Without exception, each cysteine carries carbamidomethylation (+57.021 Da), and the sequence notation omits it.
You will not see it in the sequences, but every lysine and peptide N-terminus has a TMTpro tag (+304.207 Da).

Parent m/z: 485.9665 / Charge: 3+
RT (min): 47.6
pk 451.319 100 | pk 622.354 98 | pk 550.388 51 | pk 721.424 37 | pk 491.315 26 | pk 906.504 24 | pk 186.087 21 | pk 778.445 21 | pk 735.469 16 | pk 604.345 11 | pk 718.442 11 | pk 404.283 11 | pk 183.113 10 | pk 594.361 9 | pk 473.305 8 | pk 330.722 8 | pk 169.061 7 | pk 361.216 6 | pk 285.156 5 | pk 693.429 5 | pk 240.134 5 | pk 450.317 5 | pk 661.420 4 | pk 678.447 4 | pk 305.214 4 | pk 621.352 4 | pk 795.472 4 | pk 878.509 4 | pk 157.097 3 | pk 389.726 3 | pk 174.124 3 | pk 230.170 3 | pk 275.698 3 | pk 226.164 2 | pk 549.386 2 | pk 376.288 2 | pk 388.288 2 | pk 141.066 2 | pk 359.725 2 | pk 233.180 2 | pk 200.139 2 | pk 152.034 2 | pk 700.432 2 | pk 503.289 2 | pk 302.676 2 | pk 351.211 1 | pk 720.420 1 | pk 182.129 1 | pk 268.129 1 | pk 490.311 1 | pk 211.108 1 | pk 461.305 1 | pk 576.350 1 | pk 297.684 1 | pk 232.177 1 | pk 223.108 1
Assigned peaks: 157.097 = internal-VG; 186.087 = internal-GQ; 226.164 = y1(2+); 275.698 = y2(2+); 285.156 = internal-VGQ; 305.214 = whole tag; 359.725 = y4-NH3(2+); 376.288 = a1; 404.283 = b1; 451.319 = y1; 473.305 = b2-H2O; 491.315 = b2; 550.388 = y2; 594.361 = a3; 604.345 = b3-H2O; 622.354 = b3; 661.420 = y3-NH3; 678.447 = y3; 693.429 = a4; 718.442 = y4-NH3; 721.424 = b4; 735.469 = y4; 778.445 = b5; 878.509 = a6; 906.504 = b6
Possible peptides:
1) VSMVGQVK - 0.99
Error: +0.0 ppm; Backbone bonds with an ion: 7 of 7; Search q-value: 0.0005; From protein: Protein phosphatase methylesterase 1 (Ppme1, Q8BVQ5); Location: 229-236; Precursor neutral mass: 1454.878 Da; Order taken from the database: none

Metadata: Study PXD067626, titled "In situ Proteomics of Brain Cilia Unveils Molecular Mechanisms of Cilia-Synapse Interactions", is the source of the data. The sample was sourced from Mus musculus. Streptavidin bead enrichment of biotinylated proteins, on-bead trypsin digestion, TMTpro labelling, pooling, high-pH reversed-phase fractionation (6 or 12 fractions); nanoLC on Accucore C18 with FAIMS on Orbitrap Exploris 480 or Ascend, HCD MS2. The sample: extract: streptavidin-enriched biotinylated proteins; fraction: fraction 10. Peptides were generated by digestion with trypsin. Peptide fragmentation: HCD.